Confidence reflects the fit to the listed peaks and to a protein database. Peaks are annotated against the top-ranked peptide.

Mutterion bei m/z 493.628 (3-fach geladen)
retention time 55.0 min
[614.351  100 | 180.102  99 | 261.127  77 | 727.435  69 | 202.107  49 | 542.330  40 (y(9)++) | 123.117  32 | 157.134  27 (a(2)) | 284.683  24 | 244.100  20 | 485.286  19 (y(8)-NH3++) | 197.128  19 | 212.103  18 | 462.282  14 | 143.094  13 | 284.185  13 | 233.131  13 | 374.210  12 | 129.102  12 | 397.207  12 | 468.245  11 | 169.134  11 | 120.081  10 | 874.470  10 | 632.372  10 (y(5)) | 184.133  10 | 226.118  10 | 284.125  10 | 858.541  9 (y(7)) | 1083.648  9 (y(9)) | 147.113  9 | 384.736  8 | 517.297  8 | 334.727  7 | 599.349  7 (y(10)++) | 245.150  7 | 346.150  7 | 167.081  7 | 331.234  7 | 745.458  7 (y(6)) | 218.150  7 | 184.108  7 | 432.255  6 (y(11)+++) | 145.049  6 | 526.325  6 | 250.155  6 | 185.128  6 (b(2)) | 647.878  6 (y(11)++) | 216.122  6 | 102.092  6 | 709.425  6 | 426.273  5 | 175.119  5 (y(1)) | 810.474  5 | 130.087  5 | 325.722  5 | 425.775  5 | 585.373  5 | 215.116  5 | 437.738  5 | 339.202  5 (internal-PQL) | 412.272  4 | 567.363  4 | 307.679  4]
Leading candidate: AIPNPQLISKLER [0.99]
Chemical formula: C66H115N19O19
Theoretical neutral mass: 1477.8617 Da
Share of listed intensity explained: 16%
Cleavages seen: 7 of 12
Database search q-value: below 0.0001
Species: Ectocarpus siliculosus
Measured neutral mass: 1477.862 Da
Residues whose order the peaks leave open: A1-I2, P5-Q6, S9-E12
Probable second peptide in the scan: LM[Oxidation]LPGELAK/2 at m/z 494.28, with 147.113 [y(1)] | 218.150 [y(2)] | 261.127 [b(2)] | 331.234 [y(3)] | 374.210 [b(3)] | 517.297 [y(5)] | 614.351 [y(6)] | 727.435 [y(7)] | 874.470 [y(8)]

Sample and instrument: Taxonomy: Ectocarpus siliculosus. The sample: strain: Ec32; material: histones from isolated nuclei; extract: acid-extracted histones, SDS-PAGE gel band, protease digest. The digestion used trypsin. Tandem mass spectra were obtained on Q Exactive HF-X by means of HCD fragmentation.